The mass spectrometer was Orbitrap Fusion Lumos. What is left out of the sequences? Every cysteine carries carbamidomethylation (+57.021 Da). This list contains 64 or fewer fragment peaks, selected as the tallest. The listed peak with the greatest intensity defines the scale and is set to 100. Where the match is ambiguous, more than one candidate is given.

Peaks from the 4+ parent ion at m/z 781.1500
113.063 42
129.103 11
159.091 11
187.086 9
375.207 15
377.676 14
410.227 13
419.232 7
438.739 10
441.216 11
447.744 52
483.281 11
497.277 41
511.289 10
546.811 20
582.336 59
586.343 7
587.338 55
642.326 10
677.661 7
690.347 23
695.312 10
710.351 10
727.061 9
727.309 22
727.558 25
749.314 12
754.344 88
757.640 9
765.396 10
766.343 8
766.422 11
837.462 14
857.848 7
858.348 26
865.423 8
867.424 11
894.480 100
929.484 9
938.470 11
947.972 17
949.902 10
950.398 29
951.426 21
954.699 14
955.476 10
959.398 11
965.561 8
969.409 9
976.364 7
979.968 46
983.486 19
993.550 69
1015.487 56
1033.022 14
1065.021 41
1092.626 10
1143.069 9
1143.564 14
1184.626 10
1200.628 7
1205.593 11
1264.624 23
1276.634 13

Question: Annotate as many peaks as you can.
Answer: y(1)-H2O (129.103); y(6)(2+) (377.676); b(8)-H2O(2+) (410.227); b(8)(2+) (419.232); b(9)-H2O(2+) (438.739); y(3) (441.216); b(9)(2+) (447.744); b(10)(2+) (497.277); internal PSAGVV (511.289); b(11)(2+) (546.811); b(5) (582.336); y(6)-CH4SO (690.347); y(20)(3+) (710.351); y(6) (754.344); y(14)(2+) (765.396); b(7) (766.422); b(8) (837.462); y(7) (867.424); b(9) (894.480); b(18)(2+) (929.484); y(8) (938.470); y(18)-CH4SO(2+) (947.972); a(10) (965.561); y(18)(2+) (979.968); y(19)-CH4SO(2+) (983.486); b(10) (993.550); y(19)(2+) (1015.487); y(20)-CH4SO(2+) (1033.022); y(20)(2+) (1065.021); b(11) (1092.626); y(22)(2+) (1143.069); y(22)(2+) iso1 (1143.564); b(24)(2+) (1184.626); y(12)-CH4SO (1200.628); y(12) (1264.624)

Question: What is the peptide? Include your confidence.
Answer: RQPSLPSAGVVAGENEHKPASAALPTDFM(ox)K (99%)

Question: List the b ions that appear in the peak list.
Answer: b5, b7, b8, b9, b10, b11, b18 and b24.

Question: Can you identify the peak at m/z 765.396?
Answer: m/z: 765.396 | Ion: y(14)(2+) | Description: the last 14 residues (HKPASAALPTDFMK), charge 2+